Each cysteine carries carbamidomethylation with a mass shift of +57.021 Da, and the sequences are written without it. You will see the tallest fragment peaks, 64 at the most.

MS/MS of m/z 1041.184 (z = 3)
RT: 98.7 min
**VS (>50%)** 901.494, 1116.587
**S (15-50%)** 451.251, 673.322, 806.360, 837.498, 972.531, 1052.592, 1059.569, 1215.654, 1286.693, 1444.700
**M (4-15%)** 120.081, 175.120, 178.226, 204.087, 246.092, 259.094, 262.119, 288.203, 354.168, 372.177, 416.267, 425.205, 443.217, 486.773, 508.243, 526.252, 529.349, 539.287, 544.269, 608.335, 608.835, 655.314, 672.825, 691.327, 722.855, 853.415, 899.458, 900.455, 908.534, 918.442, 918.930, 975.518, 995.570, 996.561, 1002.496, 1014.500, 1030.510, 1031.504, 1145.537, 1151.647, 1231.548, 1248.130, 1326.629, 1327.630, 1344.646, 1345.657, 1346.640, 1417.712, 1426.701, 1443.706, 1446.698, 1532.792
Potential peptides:
1) EELATFDPVDNIVFNMAVGSAPM(+15.99)QLQLR - very strong
Modifications: oxidation on M23; Calculated monoisotopic mass: 3120.5260 Da; Cleavages seen: 21 of 27; Observed mass: 3120.530 Da; Stretches of unproven order: P8-V9, D10-N11, F14-N15, P22-Q24
Interpreted peaks: 175.120 = y1; 288.203 = y2; 416.267 = y3; 529.349 = y4; 901.494 = y7; 451.251 = y7^2; 972.531 = y8; 486.773 = y8^2; 1059.569 = y9; 1116.587 = y10; 1215.654 = y11; 608.335 = y11^2; 1286.693 = y12; 1417.712 = y13; 259.094 = b2; 372.177 = b3; 443.217 = b4; 544.269 = b5; 691.327 = b6; 806.360 = b7; 1002.496 = b9; 1231.548 = b11; 1344.646 = b12; 1443.706 = b13; 837.498 = y7-CH4SO; 908.534 = y8-CH4SO; 995.570 = y9-CH4SO; 1052.592 = y10-CH4SO; 354.168 = b3-H2O; 425.205 = b4-H2O; 526.252 = b5-H2O; 673.322 = b6-H2O; 1326.629 = b12-H2O; 1327.630 = b12-NH3; 1426.701 = b13-NH3; 246.092 = int(NM); 262.119 = int(FN); 539.287 = int(PVDNI); 120.081 = imm(F); 608.835 = y11^2 iso1; 1345.657 = b12 iso1; 1444.700 = b13 iso1

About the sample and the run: The enzyme used for digestion was trypsin. The mass spectrometer used was Orbitrap Fusion Lumos, with HCD as the fragmentation method.